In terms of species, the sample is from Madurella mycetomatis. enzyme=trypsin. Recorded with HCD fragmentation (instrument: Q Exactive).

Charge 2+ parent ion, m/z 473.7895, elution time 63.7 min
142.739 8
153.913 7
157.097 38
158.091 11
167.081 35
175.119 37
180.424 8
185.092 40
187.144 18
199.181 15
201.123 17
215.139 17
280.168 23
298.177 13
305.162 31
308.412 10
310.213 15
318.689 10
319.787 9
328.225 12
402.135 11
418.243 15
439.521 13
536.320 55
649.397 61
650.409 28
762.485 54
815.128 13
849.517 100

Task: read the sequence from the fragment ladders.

Precursor (2+) at m/z 473.7895: neutral mass 945.564 Da.

y series, C-terminal end first, starting from the mass of water plus a proton (19.018):
y1 175.119: +156.101 = R
y 536.320: +361.201 = a stretch that the mass alone does not identify
y 649.397: +113.077 = L/I
y 762.485: +113.088 = L/I
y 849.517: +87.032 = S
Remaining mass between the last y ion and MH+: 97.05 = P

With a proton (1.007) as the starting point, the b ladder from the N-terminus reads:
b2 185.092: +184.085 = possibly P + S (order not shown)
b3 298.177: +113.085 = L/I

Partial sequence: PSLL[361.201 Da]R. L stands for leucine or isoleucine, which have the same mass.

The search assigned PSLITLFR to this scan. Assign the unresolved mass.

361.201 = TLF (calculated 361.200)
Calculated mass 945.565 Da; observed 945.564 Da.

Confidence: very strong, 99%
Fragment ions: [(157.097, "a2"), (158.091, "y1-NH3"), (167.081, "b2-H2O"), (175.119, "y1"), (185.092, "b2"), (187.144, "int(IT-CO)"), (201.123, "int(SL)"), (215.139, "int(IT)"), (280.168, "b3-H2O"), (298.177, "b3"), (305.162, "y2-NH3"), (310.213, "int(LIT-H2O)"), (328.225, "int(LIT)"), (418.243, "y3-NH3"), (536.320, "y4"), (649.397, "y5"), (762.485, "y6"), (849.517, "y7")]